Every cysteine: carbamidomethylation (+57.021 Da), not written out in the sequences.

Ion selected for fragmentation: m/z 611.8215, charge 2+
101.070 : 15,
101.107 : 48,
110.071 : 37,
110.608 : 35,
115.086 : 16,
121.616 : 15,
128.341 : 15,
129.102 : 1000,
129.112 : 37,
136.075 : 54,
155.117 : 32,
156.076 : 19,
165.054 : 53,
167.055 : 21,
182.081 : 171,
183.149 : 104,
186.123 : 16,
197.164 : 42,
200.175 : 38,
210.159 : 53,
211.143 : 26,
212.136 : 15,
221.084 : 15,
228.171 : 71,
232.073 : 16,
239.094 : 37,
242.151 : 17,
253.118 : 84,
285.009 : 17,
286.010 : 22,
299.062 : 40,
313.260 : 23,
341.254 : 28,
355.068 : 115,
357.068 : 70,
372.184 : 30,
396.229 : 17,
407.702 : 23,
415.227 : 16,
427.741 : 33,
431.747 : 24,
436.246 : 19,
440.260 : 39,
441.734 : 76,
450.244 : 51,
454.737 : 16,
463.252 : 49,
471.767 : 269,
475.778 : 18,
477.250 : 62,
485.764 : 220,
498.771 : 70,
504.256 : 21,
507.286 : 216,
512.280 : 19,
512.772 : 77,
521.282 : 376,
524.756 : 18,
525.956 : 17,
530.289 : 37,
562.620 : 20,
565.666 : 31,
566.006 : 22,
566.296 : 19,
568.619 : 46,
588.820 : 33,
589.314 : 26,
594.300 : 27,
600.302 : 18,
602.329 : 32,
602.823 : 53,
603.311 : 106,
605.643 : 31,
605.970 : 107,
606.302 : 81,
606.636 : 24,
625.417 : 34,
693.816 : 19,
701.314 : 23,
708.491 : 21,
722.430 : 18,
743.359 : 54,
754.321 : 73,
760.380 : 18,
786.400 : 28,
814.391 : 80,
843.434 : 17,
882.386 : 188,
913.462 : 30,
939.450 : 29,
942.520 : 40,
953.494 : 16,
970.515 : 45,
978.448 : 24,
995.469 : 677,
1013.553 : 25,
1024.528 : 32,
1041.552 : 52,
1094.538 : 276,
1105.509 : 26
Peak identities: 182.081 -> y1 +Y; 253.118 -> y2 +A; 754.321 -> y6; 882.386 -> y7 +Q; 995.469 -> y8 +L; 1094.538 -> y9 +V; 228.171 -> b2 +KV; 341.254 -> b3 +L; 625.417 -> b5 +QR; 450.244 -> b7(2+) +NC; 970.515 -> b8 +A; 485.764 -> b8(2+); 1041.552 -> b9 +A; 521.282 -> b9(2+); 978.448 -> y8-NH3; 210.159 -> b2-H2O; 211.143 -> b2-NH3; 722.430 -> b6-NH3; 441.734 -> b7-NH3(2+); 953.494 -> b8-NH3; 477.250 -> b8-NH3(2+); 1024.528 -> b9-NH3; 512.280 -> b9-H2O(2+); 512.772 -> b9-NH3(2+); 101.107 -> a1; 200.175 -> a2; 313.260 -> a3; 602.823 -> p-H2O(2+); 603.311 -> p-NH3(2+); 232.073 -> int CA; 242.151 -> int LQ; 101.070 -> imm. Q; 129.112 -> imm. R; 136.075 -> imm. Y
Interpretation: KVLQRNCAAY
Certainty: low
Not ruled out: KVIQRNCAAY (low)
Neutral mass: 1221.628 Da

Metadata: Species of origin: Homo sapiens. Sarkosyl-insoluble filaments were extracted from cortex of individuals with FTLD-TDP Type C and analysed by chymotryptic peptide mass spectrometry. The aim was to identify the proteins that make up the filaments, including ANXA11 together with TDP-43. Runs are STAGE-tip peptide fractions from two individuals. Recorded for this sample: material: prefrontal cortex, sarkosyl-insoluble filament extract; clinical group: FTLD-TDP type C; extract: sarkosyl-insoluble, chymotrypsin digest; fraction: 3. The proteins underwent chymotrypsin digestion. The fragmentation method was HCD, and the measurements were made on Q Exactive Plus.